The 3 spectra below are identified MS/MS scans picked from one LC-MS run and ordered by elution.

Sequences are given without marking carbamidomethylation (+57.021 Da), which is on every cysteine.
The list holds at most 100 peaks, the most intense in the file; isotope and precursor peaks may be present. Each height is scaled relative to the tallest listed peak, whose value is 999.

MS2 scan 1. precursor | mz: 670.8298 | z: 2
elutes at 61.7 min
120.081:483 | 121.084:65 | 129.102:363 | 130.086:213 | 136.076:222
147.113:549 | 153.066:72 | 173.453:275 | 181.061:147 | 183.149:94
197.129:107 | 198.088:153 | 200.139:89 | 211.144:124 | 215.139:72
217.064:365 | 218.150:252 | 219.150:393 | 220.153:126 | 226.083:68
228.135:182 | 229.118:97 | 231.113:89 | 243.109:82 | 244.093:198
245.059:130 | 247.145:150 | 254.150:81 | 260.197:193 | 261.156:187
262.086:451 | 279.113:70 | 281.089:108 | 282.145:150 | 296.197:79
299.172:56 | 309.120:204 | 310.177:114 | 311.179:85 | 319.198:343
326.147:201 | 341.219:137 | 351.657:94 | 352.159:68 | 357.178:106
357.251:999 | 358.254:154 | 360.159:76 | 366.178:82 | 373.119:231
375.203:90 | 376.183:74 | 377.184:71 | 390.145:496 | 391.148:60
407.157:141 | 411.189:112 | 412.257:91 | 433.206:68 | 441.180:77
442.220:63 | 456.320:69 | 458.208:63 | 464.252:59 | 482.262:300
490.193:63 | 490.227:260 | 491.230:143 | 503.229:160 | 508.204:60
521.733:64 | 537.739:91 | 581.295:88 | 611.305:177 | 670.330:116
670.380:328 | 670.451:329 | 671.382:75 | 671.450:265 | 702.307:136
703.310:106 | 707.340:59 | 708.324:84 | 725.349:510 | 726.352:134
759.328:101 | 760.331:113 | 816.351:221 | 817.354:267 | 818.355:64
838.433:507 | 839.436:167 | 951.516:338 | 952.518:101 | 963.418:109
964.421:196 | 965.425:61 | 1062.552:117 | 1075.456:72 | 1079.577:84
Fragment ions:
147.113	y1
725.349	y6
838.433	y7
390.145	b3
262.086	b2
129.102	y1-H2O
319.198	y3
951.516	y8
482.262	y4
218.150	y2
373.119	b3-NH3
136.076	immonium Y
130.086	y1-NH3
326.147	b3-CH4SO
611.305	y5
839.436	y7 13C
503.229	b4
198.088	b2-CH4SO
407.157	internal-NEY
341.219	internal-LIN
726.352	y6 13C
245.059	b2-NH3
1062.552	y9-NH3
357.178	internal-INE
952.518	y8 13C
200.139	y2-H2O
708.324	y6-NH3
1079.577	y9
391.148	b3 13C
508.204	internal-NEYT
464.252	y4-H2O
707.340	y6-H2O
Sequence: M[Oxidation]NQLINEYTAK
Estimated confidence: 0.99
PTMs: oxidation on M1; Precursor mass error: +0.6 ppm; Bonds covered: 9 of 10; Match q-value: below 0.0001; Species: Fusobacterium nucleatum; Observed mass: 1339.645 Da
Probable co-eluting peptide: FVQFGGPDGGDGGK/2 at m/z 669.31, with b2 247.145, y3 261.156, b3 375.203, y4 376.183, y5 433.206, y6 490.227, y8 702.307, y9 759.328, y10 816.351, y11 963.418

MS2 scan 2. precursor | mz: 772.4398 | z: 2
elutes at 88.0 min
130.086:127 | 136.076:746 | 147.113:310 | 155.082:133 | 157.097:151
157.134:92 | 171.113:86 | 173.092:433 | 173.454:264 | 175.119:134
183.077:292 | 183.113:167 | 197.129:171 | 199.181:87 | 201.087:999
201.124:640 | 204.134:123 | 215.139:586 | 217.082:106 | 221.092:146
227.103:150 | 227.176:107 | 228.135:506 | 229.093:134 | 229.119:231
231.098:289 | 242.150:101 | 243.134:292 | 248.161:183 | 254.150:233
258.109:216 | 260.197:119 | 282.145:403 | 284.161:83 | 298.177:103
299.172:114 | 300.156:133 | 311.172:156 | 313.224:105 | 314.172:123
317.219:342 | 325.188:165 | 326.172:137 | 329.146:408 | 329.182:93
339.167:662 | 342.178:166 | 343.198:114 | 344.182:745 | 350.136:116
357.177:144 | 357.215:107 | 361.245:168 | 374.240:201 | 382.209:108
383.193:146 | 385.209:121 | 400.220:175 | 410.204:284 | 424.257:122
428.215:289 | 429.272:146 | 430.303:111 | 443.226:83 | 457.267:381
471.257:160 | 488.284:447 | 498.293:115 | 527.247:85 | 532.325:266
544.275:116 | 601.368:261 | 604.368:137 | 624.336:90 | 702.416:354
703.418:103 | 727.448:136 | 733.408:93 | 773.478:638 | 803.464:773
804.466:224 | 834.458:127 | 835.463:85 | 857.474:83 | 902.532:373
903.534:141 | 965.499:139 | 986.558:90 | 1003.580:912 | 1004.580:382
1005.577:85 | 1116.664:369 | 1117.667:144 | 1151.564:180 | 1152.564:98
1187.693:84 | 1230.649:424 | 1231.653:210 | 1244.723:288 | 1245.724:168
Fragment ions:
201.087	b2
1003.580	y9
803.464	y7
339.167	b4-H2O
228.135	internal-AVG
488.284	y4
173.092	a2
282.145	b3-H2O
1004.580	y9 13C
902.532	y8
1116.664	y10
702.416	y6
147.113	y1
183.077	b2-H2O
428.215	b5
1244.723	y12
410.204	b5-H2O
601.368	y5
804.466	y7 13C
374.240	y3
400.220	a5
1245.724	y12 13C
342.178	internal-LNN
471.257	y4-NH3
357.177	b4
1117.667	y10 13C
903.534	y8 13C
300.156	b3
130.086	y1-NH3
260.197	y2
299.172	internal-AVGA
343.198	internal-GAIT
357.215	y3-NH3
703.418	y6 13C
242.150	internal-GAI
329.182	a4
624.336	b7-H2O
986.558	y9-NH3
1005.577	y9 13C2
1187.693	y11
443.226	internal-TLNN
Sequence: EAVGAITVTTLNNIK
Estimated confidence: 0.99
PTMs: none; Precursor mass error: +2.2 ppm; Bonds covered: 13 of 14; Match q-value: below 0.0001; Species: Fusobacterium nucleatum; Observed mass: 1542.865 Da

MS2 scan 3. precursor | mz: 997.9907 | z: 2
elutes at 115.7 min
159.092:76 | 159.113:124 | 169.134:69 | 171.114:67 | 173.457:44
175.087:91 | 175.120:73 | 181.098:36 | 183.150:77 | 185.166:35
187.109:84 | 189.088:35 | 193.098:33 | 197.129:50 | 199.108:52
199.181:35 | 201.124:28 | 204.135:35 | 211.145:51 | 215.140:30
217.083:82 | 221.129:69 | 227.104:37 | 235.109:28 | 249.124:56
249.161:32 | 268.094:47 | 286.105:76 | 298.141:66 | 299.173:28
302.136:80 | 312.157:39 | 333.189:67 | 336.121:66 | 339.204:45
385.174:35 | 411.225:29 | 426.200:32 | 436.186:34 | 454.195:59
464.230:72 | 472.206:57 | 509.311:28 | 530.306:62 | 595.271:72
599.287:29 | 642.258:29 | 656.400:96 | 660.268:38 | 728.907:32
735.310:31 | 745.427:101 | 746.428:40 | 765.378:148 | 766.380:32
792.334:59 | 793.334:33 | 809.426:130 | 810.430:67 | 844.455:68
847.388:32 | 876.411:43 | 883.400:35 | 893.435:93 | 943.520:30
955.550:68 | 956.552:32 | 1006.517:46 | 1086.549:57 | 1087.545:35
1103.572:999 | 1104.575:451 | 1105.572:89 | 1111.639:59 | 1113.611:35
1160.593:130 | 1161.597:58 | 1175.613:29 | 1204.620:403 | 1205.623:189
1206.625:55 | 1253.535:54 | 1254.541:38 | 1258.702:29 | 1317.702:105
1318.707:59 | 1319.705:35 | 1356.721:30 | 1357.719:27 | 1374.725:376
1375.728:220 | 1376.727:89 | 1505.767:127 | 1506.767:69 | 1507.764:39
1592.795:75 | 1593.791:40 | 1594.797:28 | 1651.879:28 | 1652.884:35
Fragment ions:
1103.572	y10
1104.575	y10 13C
1204.620	y11
1374.725	y13
1375.728	y13 13C
1205.623	y11 13C
765.378	y7
1505.767	y14
159.113	a2
1317.702	y12
893.435	y8
1105.572	y10 13C2
1376.727	y13 13C2
187.109	b2
217.083	internal-DT
302.136	b3
183.150	internal-PL-CO
1592.795	y15
175.120	y1
464.230	y4
595.271	y5
1506.767	y14 13C
333.189	y3
171.114	internal-GL
1318.707	y12 13C
472.206	b5-H2O
1086.549	y10-NH3
1206.625	y11 13C2
199.108	internal-TP
211.145	internal-PL
197.129	internal-LT-H2O
1006.517	y9
339.204	internal-PLQ
876.411	y8-NH3
1593.791	y15 13C
1507.764	y14 13C2
660.268	b7-H2O
181.098	internal-TP-H2O
189.088	internal-TS
385.174	b4-H2O
1087.545	y10-NH3 13C
1319.705	y12 13C2
766.380	y7 13C
215.140	internal-LT
1356.721	y13-H2O
509.311	internal-PLQGL
299.173	internal-LQG
1594.797	y15 13C2
1357.719	y13-H2O 13C
Sequence: SVDTSMGLTPLQGLMMGTR
Estimated confidence: 0.99
PTMs: none; Precursor mass error: +1.7 ppm; Bonds covered: 15 of 18; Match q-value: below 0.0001; Species: Fusobacterium nucleatum; Observed mass: 1993.967 Da

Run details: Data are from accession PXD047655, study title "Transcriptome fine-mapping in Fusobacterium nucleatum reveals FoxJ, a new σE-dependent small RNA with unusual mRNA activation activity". The sample was sourced from Fusobacterium nucleatum subsp. nucleatum ATCC 23726. Gel band excision with in-gel trypsin digestion, or reduction/alkylation, acetone precipitation, Lys-C/trypsin digestion of total protein; nanoLC-MS/MS on Orbitrap Fusion ETD with EASY-nLC 1000; MaxQuant label-free quantification. Recorded for this sample: strain: ATCC 23726; material: cells; genome: NZ_CP028109.1. The peptides result from digestion with trypsin. Acquisition: HCD on Orbitrap Fusion.